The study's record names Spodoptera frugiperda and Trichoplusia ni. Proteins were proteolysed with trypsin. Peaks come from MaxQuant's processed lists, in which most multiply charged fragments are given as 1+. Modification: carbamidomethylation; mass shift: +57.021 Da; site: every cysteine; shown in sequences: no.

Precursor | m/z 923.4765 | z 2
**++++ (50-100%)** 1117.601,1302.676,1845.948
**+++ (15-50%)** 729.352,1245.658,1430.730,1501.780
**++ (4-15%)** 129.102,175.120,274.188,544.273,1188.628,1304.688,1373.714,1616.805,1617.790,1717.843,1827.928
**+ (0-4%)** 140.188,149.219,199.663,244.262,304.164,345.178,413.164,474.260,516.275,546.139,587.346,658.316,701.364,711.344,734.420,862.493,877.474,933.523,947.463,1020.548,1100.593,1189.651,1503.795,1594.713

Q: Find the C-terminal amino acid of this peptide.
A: Arginine (R).

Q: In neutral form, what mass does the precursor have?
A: Applying (m/z − 1.00728) × 2 yields 1844.938 Da.

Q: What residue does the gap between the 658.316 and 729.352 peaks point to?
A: The distance between the peaks is 71.036, which fits the residue mass of alanine (A), 71.037.

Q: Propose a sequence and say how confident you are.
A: KTDAGAGGAPSAQFLAEVR (99%)

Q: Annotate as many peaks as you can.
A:
y_10 1117.601
precursor 1845.948
y_13 1302.676
y_15 1430.730
y_16 1501.780
y_12 1245.658
b_9 729.352
y_2 274.188
y_14 1373.714
y_11 1188.628
y_17 1616.805
y_18 1717.843
y_1 175.120
b_6 544.273
y_6 734.420
y_7 862.493
y_5 587.346
b_3 345.178
a_6 516.275
y_9 1020.548
b_8 658.316
b_9-H2O 711.344
y_4 474.260
y_8 933.523
y_10-NH3 1100.593